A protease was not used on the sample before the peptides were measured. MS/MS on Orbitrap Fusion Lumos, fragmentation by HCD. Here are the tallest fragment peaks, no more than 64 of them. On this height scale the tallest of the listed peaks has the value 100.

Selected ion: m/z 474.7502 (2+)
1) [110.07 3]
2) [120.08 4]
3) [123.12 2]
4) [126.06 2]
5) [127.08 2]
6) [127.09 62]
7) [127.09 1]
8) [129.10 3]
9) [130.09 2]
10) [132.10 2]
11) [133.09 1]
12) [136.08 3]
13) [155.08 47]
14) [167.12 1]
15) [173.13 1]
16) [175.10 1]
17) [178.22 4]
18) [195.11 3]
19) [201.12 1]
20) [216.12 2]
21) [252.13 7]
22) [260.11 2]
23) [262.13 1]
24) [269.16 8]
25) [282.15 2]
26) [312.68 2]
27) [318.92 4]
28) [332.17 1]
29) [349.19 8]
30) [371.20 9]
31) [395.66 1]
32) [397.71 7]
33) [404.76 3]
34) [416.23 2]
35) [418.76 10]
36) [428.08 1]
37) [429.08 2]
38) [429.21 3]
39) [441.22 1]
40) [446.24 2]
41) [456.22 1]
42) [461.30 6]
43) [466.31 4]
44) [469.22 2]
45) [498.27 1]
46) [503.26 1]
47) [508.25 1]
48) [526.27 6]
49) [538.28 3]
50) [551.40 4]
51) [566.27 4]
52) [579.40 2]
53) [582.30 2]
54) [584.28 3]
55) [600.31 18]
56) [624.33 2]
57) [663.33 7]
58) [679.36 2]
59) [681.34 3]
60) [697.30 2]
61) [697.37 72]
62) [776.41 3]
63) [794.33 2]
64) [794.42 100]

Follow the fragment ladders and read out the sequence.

The neutral mass of the precursor (m/z 474.7502, 2+) is 947.486 Da.

y ions: C-terminus first, starting mass water plus a proton (19.018):
y1 132.10: +113.08 = L/I
y2 269.16: +137.06 = H
y3 416.23: +147.07 = F
y4 503.26: +87.03 = S
y5 600.31: +97.05 = P
y6 697.37: +97.06 = P
y7 794.42: +97.05 = P
Gap between the last y ion and the whole peptide (MH+): 154.07 = a gap (could be G + P, in either order)

We read the b series from the N-terminus, starting from a proton (1.007):
b2 155.08: +154.07 = a gap (could be G + P, in either order)
b3 252.13: +97.05 = P
b4 349.19: +97.06 = P
b5 446.24: +97.05 = P

Result: <154.07>PPPSFHL, incomplete where a mass is shown. L stands for leucine or isoleucine, which have the same mass.

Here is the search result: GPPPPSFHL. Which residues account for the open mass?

Gap 154.07 -> GP (154.074)
Total: 947.487 Da calculated, 947.486 Da from the precursor.

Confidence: 0.99
Assignments: 794.42 [y7], 697.37 [y6], 127.09 [a2], 155.08 [b2], 600.31 [y5], 349.19 [b4], 269.16 [y2], 397.71 [y7^2+], 663.33 [internal-PPPSFH], 252.13 [b3], 526.27 [internal-PPPSF], 566.27 [internal-PPSFH], 120.08 [imm(F)], 110.07 [imm(H)], 776.41 [y7-H2O], 195.11 [internal-PP], 429.21 [internal-PPSF], 469.22 [internal-PSFH], 416.23 [y3], 132.10 [y1], 446.24 [b5], 679.36 [y6-H2O], 582.30 [y5-H2O], 282.15 [internal-PPS], 167.12 [internal-PP-CO], 503.26 [y4]